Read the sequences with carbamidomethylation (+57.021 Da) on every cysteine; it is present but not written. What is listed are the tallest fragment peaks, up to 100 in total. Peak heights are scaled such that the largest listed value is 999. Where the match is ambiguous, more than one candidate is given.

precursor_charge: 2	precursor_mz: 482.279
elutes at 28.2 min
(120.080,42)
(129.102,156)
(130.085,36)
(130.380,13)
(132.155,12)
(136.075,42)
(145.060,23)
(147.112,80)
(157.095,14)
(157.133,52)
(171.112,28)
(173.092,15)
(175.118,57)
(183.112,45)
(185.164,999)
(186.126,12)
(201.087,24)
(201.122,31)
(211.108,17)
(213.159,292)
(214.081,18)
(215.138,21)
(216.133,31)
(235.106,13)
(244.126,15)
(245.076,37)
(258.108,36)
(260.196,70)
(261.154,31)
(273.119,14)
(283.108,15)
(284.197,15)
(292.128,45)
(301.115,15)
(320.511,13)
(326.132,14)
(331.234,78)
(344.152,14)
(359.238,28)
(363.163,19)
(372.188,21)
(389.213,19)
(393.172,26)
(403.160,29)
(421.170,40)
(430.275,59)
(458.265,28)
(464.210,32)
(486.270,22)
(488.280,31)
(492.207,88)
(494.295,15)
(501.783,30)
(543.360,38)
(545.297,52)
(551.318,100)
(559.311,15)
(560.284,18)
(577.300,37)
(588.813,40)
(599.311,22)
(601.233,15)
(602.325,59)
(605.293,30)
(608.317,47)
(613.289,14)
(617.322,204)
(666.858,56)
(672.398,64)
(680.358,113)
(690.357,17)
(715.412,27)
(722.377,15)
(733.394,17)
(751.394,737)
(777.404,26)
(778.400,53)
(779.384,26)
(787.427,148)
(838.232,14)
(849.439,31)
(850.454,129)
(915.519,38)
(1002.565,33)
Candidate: LVAEGYAIK
Confidence: 99%
Also possible: nothing close
Theoretical neutral mass: 962.5437 Da | Matched intensity: 59% | Bond coverage: 8 of 8 | From protein: Tetratricopeptide repeat protein 7 N-terminal domain-containing protein (ttc-7, H2KYB6) | Location: 138-146 | Taxon: Caenorhabditis elegans | Residues the ladder does not order: none
Peaks accounted for: 147.112 [y1] | 260.196 [y2] | 331.234 [y3] | 494.295 [y4] | 551.318 [y5] | 680.358 [y6] | 751.394 [y7] | 850.454 [y8] | 213.159 [b2] | 284.197 [b3] | 129.102 [y1-H2O] | 130.085 [y1-NH3] | 733.394 [y7-H2O] | 185.164 [a2] | 171.112 [internal VA] | 173.092 [internal AE-CO] | 201.087 [internal AE] | 235.106 [internal YA] | 258.108 [internal AEG] | 292.128 [internal GYA] | 421.170 [internal AEGY] | 136.075 [Y immonium]

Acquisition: The sample comes from Caenorhabditis elegans. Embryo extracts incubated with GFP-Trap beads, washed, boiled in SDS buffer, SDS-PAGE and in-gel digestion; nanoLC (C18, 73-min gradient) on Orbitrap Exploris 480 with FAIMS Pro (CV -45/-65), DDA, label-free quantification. Sample conditions: material: embryos; treatment: heat stress (26 °C); extract: GFP-Trap immunoprecipitation. Proteins were cut into peptides with trypsin. For these measurements the instrument was Orbitrap Exploris 480 and fragmentation was done by HCD.